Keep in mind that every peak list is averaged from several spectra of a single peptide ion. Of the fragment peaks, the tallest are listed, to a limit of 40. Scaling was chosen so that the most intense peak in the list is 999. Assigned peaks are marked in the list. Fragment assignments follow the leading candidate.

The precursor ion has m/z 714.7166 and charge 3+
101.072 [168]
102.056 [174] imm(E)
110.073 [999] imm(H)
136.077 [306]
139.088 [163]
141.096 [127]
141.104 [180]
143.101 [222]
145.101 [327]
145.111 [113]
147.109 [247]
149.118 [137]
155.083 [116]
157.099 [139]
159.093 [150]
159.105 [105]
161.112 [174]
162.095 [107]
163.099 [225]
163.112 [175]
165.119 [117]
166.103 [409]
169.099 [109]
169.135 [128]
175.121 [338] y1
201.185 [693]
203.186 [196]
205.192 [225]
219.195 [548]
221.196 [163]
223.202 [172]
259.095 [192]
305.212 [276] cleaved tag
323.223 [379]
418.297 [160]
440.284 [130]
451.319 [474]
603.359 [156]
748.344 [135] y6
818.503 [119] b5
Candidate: (+304.21)-TVLEALPAASHPMDVMR
Conf.: toss-up, 60%

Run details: Sample organism: Escherichia coli. Fragmentation | HCD.